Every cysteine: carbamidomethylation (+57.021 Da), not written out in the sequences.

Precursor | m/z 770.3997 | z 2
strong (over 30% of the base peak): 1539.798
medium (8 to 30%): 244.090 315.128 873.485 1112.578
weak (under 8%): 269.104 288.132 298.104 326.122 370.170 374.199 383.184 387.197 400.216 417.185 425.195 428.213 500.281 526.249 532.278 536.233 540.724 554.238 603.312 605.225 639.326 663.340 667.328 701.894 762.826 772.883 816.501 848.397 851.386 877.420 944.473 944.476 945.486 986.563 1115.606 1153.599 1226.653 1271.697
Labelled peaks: 269.104 = b(2), 326.122 = b(3), 370.170 = y(3)-NH3, 387.197 = y(3), 425.195 = b(4), 500.281 = y(4), 536.233 = b(5)-H2O, 554.238 = b(5), 639.326 = a(6), 663.340 = y(5), 667.328 = b(6), 873.485 = y(7), 986.563 = y(8), 1115.606 = y(9), 1153.599 = b(10), 1271.697 = y(11), 1539.798 = prec
Putative peptide: HMGVELPIYIPDR - 99%
PTMs: none; Elemental formula: C70H110N18O19S; Calculated mass: 1538.7915 Da; Precursor mass error: -4.3 ppm; Backbone bonds with an ion: 8 of 12; Protein match: Single-stranded-DNA-specific exonuclease RecJ (recJ, A0A0H3C6L4); Residues whose order the peaks leave open: H1-M2, P7-I8, P11-R13

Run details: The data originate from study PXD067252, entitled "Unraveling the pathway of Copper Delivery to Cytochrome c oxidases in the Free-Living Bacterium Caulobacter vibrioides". Derived from Caulobacter vibrioides NA1000. Recorded for this sample: strain: NA1000; material: whole cells. Proteins were proteolysed with trypsin. Instrument = timsTOF Pro.